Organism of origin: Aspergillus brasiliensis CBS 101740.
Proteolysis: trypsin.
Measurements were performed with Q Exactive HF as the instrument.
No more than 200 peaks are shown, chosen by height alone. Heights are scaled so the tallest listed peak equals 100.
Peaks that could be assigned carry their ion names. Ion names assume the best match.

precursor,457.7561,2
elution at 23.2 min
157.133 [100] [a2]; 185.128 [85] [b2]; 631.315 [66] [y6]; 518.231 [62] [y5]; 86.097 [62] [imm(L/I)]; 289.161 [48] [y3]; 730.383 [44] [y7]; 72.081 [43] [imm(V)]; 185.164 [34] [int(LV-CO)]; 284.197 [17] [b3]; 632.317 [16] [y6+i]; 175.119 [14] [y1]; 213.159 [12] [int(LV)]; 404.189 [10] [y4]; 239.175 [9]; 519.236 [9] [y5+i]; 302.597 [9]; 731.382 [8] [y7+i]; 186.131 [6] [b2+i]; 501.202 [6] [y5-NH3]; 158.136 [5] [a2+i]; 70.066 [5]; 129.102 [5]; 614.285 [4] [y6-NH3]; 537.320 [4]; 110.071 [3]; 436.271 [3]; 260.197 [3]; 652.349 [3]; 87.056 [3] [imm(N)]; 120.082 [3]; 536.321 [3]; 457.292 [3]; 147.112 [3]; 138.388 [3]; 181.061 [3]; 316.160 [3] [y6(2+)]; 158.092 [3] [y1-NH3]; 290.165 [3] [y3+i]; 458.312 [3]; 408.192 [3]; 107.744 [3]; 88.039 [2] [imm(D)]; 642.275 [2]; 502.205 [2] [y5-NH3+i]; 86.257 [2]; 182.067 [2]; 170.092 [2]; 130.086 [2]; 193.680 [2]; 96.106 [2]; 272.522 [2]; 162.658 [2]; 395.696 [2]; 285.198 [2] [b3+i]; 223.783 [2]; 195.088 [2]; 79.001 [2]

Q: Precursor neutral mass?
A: That works out to 913.498 Da: (m/z − 1.00728) × 2.

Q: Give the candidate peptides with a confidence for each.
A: ALVINDGGR [firm, 99%]